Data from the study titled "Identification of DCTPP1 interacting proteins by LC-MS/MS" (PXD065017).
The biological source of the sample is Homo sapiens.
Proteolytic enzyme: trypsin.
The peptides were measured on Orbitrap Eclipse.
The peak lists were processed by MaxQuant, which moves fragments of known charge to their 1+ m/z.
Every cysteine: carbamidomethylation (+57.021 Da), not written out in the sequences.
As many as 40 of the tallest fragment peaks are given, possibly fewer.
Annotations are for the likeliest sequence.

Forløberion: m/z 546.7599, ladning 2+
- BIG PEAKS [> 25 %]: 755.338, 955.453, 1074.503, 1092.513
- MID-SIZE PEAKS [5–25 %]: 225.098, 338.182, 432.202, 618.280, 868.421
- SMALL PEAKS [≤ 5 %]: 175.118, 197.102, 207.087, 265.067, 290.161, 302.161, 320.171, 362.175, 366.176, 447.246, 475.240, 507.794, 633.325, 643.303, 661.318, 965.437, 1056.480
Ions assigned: y1 (175.118), a2 (197.102), b2-H2O (207.087), b2 (225.098), b3-H2O (320.171), b3 (338.182), y3 (432.202), a4 (447.246), b4 (475.240), y4 (618.280), a5 (633.325), b5-H2O (643.303), b5 (661.318), y5 (755.338), y6 (868.421), y7 (955.453), p (1092.513)
Leading candidate: HSIHWPCR - 99%
Modified residues: only the fixed ones
Chemical formula: C48H69N17O11S
Calculated monoisotopic mass: 1091.5083 Da
Share of listed intensity explained: 80%
Bond coverage: 6 of 7
Species: Homo sapiens